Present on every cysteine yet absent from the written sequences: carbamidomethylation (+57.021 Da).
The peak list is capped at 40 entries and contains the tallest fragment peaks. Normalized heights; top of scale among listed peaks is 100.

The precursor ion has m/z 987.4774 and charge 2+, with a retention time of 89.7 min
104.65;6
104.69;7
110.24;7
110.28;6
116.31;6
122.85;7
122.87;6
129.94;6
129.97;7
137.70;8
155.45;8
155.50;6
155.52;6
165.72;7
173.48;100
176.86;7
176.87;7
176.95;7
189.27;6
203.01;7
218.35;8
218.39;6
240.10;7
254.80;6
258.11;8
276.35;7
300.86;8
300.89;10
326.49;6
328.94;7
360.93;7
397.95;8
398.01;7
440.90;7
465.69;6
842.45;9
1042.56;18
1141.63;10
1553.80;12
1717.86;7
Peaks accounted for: 842.45 (y6) | 1042.56 (y8) | 1141.63 (y9) | 1553.80 (y13) | 258.11 (b2) | 240.10 (b2-H2O)
Hits:
- EQYPDAEVTVYYIDLR | good, 90%
Chemical formula: C90H132N20O30
Bonds covered: 5 of 15
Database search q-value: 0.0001
Protein match: Heterodisulfide reductase, putative (DVU_0848, Q72DT1)
Neutral mass: 1972.940 Da

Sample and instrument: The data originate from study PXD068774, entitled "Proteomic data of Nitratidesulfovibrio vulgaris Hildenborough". Sampled organism(s): Nitratidesulfovibrio vulgaris str. Hildenborough. Recorded for this sample: strain: Hildenborough DSM 644; material: whole cell pellet; treatment: no sulfamethoxazole; dose: 0 µM; medium: hydrogen, acetate, sulfate; time: day 31, late stationary phase; extract: tryptic digest of crude extract. Proteolysis: trypsin. Instrument and fragmentation method: Orbitrap Fusion, HCD.